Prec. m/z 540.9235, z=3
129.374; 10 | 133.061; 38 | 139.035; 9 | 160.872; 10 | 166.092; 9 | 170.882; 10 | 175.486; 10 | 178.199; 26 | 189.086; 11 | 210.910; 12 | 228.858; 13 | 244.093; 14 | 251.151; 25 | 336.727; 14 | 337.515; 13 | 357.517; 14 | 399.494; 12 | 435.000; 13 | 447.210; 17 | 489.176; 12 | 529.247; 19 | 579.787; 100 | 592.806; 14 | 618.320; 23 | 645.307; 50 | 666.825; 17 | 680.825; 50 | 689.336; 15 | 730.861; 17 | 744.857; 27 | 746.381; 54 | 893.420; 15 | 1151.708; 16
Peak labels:
133.061 → y1 +N
251.151 → b2 +HL
579.787 → b10 2+
645.307 → b11 2+ +M
680.825 → b12 2+ +A
744.857 → b13 2+ +Q
244.093 → y2-NH3
189.086 → internal TS
Top hit: HLTSRHPEAEMAQN - 0.90
Monoisotopic mass: 1619.7474 Da | Mass error: +0.8 ppm | Bond coverage: 5 of 13 | Precursor neutral mass: 1619.749 Da | Order not shown by the fragments: H1-L2, T3-E10

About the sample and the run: Species listed for the study: Homo sapiens and Rattus norvegicus. Conditions of this sample: strain: H9c2; material: cardiomyoblast cells, GFP-Trap eluate gel band; genotype: overexpression of human EGFP-G3BP1 (adenovirus); dose: MOI 50; time: 24 h after transduction; medium: DMEM with 10% fetal bovine serum; extract: GFP-Trap pull-down, in-gel trypsin digest; fraction: gel bands a-b (~79 kDa doublet). The proteins underwent trypsin digestion. Precursors were fragmented using HCD; instrument: Orbitrap Fusion Lumos.